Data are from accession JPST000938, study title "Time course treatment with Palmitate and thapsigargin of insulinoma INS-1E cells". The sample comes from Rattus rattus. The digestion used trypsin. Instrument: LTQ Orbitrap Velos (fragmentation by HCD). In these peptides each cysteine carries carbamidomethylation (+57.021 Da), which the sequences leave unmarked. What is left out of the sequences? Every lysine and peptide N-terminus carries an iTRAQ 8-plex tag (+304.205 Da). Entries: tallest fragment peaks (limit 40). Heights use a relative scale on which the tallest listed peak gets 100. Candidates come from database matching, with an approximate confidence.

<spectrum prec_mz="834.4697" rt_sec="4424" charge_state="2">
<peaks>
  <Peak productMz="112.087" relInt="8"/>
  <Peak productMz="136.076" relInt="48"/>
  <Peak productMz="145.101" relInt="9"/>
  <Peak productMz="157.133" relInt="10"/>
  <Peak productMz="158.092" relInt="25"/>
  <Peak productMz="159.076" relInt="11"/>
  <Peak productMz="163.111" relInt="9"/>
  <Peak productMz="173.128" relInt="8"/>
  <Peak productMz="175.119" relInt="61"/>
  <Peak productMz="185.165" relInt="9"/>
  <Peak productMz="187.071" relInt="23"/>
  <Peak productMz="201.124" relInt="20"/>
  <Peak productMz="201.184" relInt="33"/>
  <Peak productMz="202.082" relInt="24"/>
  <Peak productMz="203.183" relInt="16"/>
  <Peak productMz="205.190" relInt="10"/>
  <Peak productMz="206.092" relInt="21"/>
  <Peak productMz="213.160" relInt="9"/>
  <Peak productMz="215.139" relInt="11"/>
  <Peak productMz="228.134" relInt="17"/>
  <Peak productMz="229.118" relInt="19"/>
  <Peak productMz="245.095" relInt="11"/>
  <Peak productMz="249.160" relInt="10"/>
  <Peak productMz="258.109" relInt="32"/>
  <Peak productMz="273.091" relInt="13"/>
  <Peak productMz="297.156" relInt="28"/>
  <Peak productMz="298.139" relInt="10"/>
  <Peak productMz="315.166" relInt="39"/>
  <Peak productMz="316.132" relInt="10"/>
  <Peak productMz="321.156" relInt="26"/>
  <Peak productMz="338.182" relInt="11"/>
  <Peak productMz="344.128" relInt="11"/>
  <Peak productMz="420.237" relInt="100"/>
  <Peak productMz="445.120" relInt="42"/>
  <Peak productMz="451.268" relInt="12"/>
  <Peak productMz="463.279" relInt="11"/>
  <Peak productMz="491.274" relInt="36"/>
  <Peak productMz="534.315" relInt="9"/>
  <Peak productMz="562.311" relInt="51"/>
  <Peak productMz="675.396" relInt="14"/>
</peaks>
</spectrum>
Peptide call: DAAINSLVEIYR
Match probability: 99%
Also possible: nothing close
Formula: C67[13C]7H122N19[15N]O23; Share of listed intensity explained: 67%; Cleavages seen: 7 of 11; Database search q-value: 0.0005; Stretches of unproven order: N5-E9
Peak assignments: {"y1": 175.12, "y2": 338.18, "y3": 451.27, "b1": 420.24, "b2": 491.27, "b3": 562.31, "b4": 675.40, "y1-NH3": 158.09, "y2-NH3": 321.16, "a2": 463.28, "a3": 534.32, "int(SL-CO)": 173.13, "int(LV-CO)": 185.17, "int(SL)": 201.12, "int(NS)": 202.08, "int(LV)": 213.16, "int(IN)": 228.13, "int(VE)": 229.12, "int(INS-H2O)": 297.16, "int(INS)": 315.17, "imm. R-NH3": 112.09, "imm. Y": 136.08}